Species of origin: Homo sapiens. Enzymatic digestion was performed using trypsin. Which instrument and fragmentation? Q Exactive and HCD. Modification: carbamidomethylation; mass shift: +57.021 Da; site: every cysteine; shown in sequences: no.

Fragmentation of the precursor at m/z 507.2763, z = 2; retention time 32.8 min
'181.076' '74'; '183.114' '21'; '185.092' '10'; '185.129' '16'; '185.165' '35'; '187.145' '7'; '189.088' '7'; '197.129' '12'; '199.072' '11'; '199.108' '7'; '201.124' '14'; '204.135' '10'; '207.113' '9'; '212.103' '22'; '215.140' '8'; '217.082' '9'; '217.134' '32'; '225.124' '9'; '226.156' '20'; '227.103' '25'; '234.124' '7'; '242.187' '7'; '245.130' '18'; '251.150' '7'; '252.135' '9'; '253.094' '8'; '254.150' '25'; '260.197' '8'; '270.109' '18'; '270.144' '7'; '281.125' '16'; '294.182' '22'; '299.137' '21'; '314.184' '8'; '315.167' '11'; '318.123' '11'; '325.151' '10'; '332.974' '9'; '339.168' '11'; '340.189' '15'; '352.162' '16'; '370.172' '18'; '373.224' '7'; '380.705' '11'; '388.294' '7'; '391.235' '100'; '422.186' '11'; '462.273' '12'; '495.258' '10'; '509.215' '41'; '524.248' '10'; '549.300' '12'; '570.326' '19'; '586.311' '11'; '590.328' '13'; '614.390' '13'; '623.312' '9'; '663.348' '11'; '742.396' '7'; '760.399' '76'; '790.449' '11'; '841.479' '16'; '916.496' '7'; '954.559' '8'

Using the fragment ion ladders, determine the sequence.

The precursor m/z of 507.2763 at charge 2+ translates to a neutral mass of 1012.538 Da.

The y ions, taken from the C-terminus, build up from water plus a proton (19.018):
y2 294.182: +275.164 = a gap consistent with F + K
y3 391.235: +97.053 = P
y4 462.273: +71.038 = A
y5 549.300: +87.027 = S
y6 663.348: +114.048 = N
y7 760.399: +97.051 = P
y? 916.496: +156.097 = a gap consistent with R, or G + V
Difference between MH+ and the last y ion: 97.05 = P

Start at 1.007 (a proton) and follow the b series from the N-terminus:
b? 254.150: +253.143 = a gap consistent with P + R
b? 623.312: +369.162 = unidentified residues
What remains between the final b ion and the whole peptide (MH+, less water)? 372.22 = unidentified residues

Reading, N- to C-terminus: P<gap 156.097>PNSAP<gap 275.164> (unresolved stretches are given as masses).

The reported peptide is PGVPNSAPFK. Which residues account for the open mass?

The gap of 156.097 is GV, calculated 156.090.
The gap of 275.164 is FK, calculated 275.163.
The whole peptide comes to 1012.534 Da, against 1012.538 measured.

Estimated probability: 99%
What each peak is: y3 391.235 | y7 760.399 | b3 254.150 | y2 294.182 | int. PNS 299.137 | a3 226.156 | int. PNSA 370.172 | int. PNS-18 281.125 | y5 549.300 | y4 462.273 | y6 663.348 | y7^2 380.705 | b7 623.312 | y9 916.496 | y3-18 373.224 | y7-18 742.396